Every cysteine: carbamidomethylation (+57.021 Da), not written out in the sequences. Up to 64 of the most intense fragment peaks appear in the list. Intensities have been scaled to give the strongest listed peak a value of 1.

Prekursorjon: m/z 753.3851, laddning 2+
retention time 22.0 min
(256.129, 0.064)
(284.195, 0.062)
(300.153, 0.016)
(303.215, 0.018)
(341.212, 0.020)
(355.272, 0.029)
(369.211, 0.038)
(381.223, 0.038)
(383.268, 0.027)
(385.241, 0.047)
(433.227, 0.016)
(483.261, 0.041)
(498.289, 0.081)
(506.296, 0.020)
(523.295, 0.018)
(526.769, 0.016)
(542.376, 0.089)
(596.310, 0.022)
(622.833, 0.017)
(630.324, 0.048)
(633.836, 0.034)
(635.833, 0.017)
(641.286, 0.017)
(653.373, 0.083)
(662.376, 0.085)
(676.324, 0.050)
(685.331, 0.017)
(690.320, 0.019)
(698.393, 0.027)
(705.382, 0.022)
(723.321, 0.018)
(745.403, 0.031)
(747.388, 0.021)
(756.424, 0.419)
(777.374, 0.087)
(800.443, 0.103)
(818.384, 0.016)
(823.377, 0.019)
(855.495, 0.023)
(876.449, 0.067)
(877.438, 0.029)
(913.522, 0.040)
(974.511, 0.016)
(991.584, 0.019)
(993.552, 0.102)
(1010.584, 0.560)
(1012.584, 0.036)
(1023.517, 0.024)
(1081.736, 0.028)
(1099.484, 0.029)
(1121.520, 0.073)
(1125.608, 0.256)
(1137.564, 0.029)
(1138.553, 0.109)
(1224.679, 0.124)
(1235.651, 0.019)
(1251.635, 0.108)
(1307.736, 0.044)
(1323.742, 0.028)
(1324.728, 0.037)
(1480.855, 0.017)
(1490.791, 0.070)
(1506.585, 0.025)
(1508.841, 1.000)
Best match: (fo)-GVAINFVTEEDKR, probability 0.30 or other, probability 0.70
Interpreted peaks: 303.215 = y2; 676.324 = y5; 777.374 = y6; 876.449 = y7; 1023.517 = y8; 1137.564 = y9; 256.129 = b3; 369.211 = b4; 483.261 = b5; 630.324 = b6

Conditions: Species: Mus musculus. Experimental condition: extract: BONCAT-labelled protein enrichment (DBCO beads). Proteolytic enzyme: trypsin. Data were collected on timsTOF Pro.